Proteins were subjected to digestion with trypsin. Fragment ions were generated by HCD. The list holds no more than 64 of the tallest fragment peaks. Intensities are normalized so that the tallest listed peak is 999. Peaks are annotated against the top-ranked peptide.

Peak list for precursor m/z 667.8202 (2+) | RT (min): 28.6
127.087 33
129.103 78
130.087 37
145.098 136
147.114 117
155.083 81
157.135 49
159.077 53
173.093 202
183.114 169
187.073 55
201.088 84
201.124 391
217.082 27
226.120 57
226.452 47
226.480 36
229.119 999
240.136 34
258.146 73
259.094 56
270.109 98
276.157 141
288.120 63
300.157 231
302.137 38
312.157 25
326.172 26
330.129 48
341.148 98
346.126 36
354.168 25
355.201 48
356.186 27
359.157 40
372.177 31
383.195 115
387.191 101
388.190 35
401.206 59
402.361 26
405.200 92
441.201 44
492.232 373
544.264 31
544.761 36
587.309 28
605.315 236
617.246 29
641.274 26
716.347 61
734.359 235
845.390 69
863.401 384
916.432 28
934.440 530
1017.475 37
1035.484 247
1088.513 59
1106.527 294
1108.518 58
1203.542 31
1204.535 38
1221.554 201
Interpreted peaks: 147.114 is y1 +K, 276.157 is y2 +E, 405.200 is y3 +E, 492.232 is y4 +S, 605.315 is y5 +L, 734.359 is y6 +E, 863.401 is y7 +E, 934.440 is y8 +A, 1035.484 is y9 +T, 1106.527 is y10 +A, 1221.554 is y11 +D, 229.119 is b2 +LD, 300.157 is b3 +A, 401.206 is b4 +T, 129.103 is y1-H2O, 130.087 is y1-NH3, 258.146 is y2-H2O, 387.191 is y3-H2O, 587.309 is y5-H2O, 716.347 is y6-H2O, 845.390 is y7-H2O, 916.432 is y8-H2O, 1017.475 is y9-H2O, 1088.513 is y10-H2O, 544.761 is y10-H2O++, 1203.542 is y11-H2O, 1204.535 is y11-NH3, 383.195 is b4-H2O, 201.124 is a2, 145.098 is internal-AT-CO, 155.083 is internal-AT-H2O, 159.077 is internal-DA-CO, 173.093 is internal-AT, 187.073 is internal-DA, 201.088 is internal-AE, 217.082 is internal-SE, 259.094 is internal-EE, 270.109 is internal-DAT-H2O, 288.120 is internal-DAT, 302.137 is internal-TAE, 330.129 is internal-AEE, 346.126 is internal-SEE, 354.168 is internal-EEL-H2O, 359.157 is internal-DATA, 372.177 is internal-EEL
What it could be:
* LDATAEELSEEK 0.99
Molecular formula: C55H91N13O25
Calculated monoisotopic mass: 1333.6249 Da
Precursor error: +0.7 ppm
Bonds covered: 11 of 11
Order taken from the database: none